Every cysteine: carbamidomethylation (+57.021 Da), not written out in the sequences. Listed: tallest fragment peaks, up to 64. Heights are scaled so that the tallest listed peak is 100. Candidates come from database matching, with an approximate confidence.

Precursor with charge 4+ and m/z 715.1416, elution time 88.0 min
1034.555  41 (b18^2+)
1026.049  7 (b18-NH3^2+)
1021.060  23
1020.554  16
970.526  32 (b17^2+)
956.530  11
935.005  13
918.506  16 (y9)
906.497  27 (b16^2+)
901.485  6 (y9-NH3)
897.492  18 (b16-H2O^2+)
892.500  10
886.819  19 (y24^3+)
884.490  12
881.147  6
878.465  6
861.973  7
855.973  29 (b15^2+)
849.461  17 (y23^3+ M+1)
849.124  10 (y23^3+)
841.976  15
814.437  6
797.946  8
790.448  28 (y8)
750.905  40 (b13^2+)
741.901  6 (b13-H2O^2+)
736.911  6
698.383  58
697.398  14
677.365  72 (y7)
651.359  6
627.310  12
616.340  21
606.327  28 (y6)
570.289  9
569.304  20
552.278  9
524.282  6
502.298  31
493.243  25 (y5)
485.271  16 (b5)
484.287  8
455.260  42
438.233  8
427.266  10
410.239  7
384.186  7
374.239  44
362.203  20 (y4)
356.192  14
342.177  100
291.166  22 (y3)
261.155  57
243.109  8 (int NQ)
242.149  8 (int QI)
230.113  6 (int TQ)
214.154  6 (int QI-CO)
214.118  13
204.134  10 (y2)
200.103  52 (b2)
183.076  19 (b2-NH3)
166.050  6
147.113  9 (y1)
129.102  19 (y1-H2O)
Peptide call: AQITAYRNLARNQPLTQQIALMASGK
ID confidence: confident, 98%
Chemical formula: C123H209N39O37S; Calculated mass: 2856.5392 Da; Intensity explained: 49%; Bond coverage: 15 of 25; Species: Trichoplusia ni; Precursor neutral mass: 2856.537 Da; Residues the ladder does not order: A1-Q2, T4-A5, Y6-Q13, P14-L15

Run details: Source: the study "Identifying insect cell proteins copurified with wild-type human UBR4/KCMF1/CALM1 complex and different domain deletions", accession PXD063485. Species of origin: Trichoplusia ni. The sample: strain: High Five cells; material: purified recombinant human UBR4/KCMF1/CALM1 complex with copurified insect proteins; extract: HisTrap affinity and size-exclusion purification. The protein sample was treated with trypsin for digestion. The mass spectrometer used was Orbitrap Exploris 480, with HCD as the fragmentation method.